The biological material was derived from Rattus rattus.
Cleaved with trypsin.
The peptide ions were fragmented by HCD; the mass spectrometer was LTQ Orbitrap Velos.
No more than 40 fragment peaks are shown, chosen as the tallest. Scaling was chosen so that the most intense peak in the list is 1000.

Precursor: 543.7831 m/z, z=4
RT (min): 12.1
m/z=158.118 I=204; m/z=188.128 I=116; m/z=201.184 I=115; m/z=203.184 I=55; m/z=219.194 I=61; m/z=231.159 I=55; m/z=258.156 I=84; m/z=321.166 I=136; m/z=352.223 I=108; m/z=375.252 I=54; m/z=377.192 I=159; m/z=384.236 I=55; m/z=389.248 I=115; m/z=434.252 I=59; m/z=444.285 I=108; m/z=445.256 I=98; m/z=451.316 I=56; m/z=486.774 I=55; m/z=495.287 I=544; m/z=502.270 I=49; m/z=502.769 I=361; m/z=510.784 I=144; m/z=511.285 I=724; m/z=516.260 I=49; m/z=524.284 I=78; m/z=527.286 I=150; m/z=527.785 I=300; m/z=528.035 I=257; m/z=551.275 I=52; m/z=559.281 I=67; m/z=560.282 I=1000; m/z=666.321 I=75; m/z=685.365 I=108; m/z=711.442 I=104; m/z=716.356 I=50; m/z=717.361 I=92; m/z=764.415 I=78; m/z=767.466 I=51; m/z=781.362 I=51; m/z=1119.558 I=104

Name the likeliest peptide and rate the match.
[+304.2054]-RLEGEDDPDRSM[+15.9949]K[+304.2054] [near certain, 99%]

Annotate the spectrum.
b1++: 231.159
b3++: 352.223
b5++: 445.256
y1: 451.316
y6-CH4SO++: 495.287
b6++: 502.769
y6++: 527.286
precursor-CH4SO++++: 527.785
precursor-CH4SO++++ M+1: 528.035
b7-H2O++: 551.275
b7++: 560.282
b9++: 666.321
b7: 1119.558

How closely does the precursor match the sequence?
The mass error is -3.2 ppm, as the calculated m/z is 543.7848.

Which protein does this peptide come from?
Chromogranin-A (Chga, P10354, Rattus norvegicus), residues 376 to 388.

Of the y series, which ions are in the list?
y1 and y6.